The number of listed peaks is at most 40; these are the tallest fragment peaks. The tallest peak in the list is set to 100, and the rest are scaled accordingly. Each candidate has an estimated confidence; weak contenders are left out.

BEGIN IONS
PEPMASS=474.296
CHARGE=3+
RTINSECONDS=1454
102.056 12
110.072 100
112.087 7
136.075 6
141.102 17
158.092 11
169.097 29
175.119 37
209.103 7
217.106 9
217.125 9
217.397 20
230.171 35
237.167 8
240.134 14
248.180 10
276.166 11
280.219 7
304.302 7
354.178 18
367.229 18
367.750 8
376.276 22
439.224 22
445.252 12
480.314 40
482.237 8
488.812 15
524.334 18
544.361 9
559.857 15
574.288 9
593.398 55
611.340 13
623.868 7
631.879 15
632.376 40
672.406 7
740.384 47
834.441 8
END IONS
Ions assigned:
- y(1), 175.12
- cleaved tag, 230.17
- b(5) 2+, 524.33
- b(4) 2+, 488.81
- b(6) 2+, 559.86
- y(4), 445.25
- Imm-E, 102.06
- y(1)-NH3, 158.09
- y(5), 574.29
- y(7), 834.44
- b(2) 2+, 367.75
- Imm-R-NH3, 112.09
Possible peptides:
#1 [TMT6plex]-K[TMT6plex]FIEAAQR, very strong, 99%
Chemical formula: C59[13C]8H111N15[15N]2O16
Source protein: COP9 signalosome complex subunit 4 (Cops4, Q68FS2)
Order taken from the database: none

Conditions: The sample comes from Rattus norvegicus. The sample: material: adenohypophysis; multiplexed conditions: negative control and GnRH (gonadorelin) treated. The digesting enzyme was trypsin. Peptides were fragmented with HCD and the spectra were recorded on Q Exactive HF.